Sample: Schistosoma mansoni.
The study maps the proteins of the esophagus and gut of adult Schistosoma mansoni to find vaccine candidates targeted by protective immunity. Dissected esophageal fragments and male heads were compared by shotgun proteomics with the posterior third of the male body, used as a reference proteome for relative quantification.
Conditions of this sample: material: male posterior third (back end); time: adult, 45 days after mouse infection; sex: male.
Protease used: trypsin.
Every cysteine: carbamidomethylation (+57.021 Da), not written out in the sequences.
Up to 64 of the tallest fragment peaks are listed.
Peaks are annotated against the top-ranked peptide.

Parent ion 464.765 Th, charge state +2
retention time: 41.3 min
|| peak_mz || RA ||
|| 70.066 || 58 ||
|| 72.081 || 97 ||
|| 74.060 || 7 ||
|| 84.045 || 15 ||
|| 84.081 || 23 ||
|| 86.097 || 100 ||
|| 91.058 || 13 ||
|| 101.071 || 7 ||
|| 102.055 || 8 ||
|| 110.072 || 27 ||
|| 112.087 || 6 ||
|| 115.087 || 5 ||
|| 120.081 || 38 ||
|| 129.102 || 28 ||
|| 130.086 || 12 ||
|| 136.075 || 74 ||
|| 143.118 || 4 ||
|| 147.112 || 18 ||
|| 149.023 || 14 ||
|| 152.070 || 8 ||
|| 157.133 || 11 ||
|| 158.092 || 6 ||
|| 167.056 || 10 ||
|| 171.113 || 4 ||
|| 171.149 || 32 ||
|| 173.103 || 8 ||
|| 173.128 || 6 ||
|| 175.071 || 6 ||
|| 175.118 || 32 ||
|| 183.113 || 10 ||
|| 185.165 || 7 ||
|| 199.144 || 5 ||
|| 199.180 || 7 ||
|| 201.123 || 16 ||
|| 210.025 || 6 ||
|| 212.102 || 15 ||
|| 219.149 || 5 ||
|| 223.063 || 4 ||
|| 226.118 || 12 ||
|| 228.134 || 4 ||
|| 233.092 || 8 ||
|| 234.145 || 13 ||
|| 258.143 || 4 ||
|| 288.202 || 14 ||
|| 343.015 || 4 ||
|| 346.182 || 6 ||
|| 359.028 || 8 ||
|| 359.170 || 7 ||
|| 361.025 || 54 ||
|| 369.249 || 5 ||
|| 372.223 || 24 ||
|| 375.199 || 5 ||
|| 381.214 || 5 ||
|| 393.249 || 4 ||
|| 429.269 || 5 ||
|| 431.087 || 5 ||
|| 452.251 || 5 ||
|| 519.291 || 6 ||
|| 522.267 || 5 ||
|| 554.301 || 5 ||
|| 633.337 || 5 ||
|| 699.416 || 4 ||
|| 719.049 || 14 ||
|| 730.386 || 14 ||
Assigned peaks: y1 (147.11) | y3 (372.22) | y4 (519.29) | y5 (633.34) | y6 (730.39) | b2 (199.14) | y1-H2O (129.10) | y1-NH3 (130.09) | y2-NH3 (258.14) | a2 (171.15) | internal PNF (359.17) | imm P (70.07) | imm V (72.08) | imm Q-NH3 (84.05) | imm K-NH3 (84.08) | imm Q (101.07) | imm F (120.08)
Possible sequences: {"VVPNFPQK": 0.99}
Modified residues: none; Matched intensity: 39%; Bonds covered: 5 of 7; Source protein: Adenine phosphoribosyltransferase (G4VQJ4); Organism: Schistosoma mansoni; Neutral mass: 927.515 Da